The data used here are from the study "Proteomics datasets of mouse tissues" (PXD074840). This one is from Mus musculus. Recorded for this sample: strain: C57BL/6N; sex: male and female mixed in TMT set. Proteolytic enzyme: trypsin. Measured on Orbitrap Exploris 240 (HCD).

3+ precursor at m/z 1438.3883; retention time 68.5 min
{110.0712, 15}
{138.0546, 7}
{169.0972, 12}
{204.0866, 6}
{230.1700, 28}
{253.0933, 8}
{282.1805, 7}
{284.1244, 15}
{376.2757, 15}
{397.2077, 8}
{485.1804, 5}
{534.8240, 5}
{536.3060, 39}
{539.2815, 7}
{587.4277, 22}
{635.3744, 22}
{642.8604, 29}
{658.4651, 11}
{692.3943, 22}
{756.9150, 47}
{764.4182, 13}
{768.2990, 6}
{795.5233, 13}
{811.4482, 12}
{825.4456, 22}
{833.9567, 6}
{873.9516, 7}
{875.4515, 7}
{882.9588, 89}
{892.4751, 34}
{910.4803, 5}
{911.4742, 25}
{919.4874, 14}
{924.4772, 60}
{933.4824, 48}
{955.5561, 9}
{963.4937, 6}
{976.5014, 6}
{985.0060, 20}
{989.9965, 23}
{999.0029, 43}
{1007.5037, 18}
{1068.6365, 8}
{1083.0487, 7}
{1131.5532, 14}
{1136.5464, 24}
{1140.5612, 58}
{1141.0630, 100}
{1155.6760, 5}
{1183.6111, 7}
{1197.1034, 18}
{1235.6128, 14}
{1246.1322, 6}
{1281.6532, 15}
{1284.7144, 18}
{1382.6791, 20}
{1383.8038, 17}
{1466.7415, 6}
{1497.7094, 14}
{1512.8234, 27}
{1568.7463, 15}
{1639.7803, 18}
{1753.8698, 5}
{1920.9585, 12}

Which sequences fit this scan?
- [TMT6plex]-K[TMT6plex]AHC[Carbamidomethyl]LSEVEHDTMPADLPAIAADFVEDQEVC[Carbamidomethyl]K[TMT6plex] 99%

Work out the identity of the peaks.
H immonium: 110.0712
int(PA): 169.0972
cleaved tag: 230.1700
int(HD): 253.0933
int(LPA): 282.1805
int(PAD): 284.1244
y1: 376.2757
int(PADL): 397.2077
int(HDTM): 485.1804
b5++: 534.8240
y2: 536.3060
int(PAIAAD): 539.2815
b1: 587.4277
y3: 635.3744
b7++: 642.8604
b2: 658.4651
b8++: 692.3943
b9++: 756.9150
y4: 764.4182
b3: 795.5233
b10++: 825.4456
b11-H2O++: 873.9516
y5-NH3: 875.4515
b11++: 882.9588
y5: 892.4751
b12-H2O++: 924.4772
b12++: 933.4824
b4: 955.5561
b13-H2O++: 989.9965
b13++: 999.0029
y6: 1007.5037
b5: 1068.6365
b15++: 1083.0487
b16-H2O++: 1131.5532
y7: 1136.5464
b16++: 1140.5612
b16++ 13C: 1141.0630
b6: 1155.6760
b17++: 1197.1034
y8: 1235.6128
b7: 1284.7144
y9: 1382.6791
y10: 1497.7094
b9: 1512.8234
y11: 1568.7463
y12: 1639.7803
y15: 1920.9585

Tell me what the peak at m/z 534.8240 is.
m/z 534.8240, ion b5++, the first 5 residues (KAHCL), charge 2+.

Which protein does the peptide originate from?
Albumin (Alb, P07724), residues 310 to 341.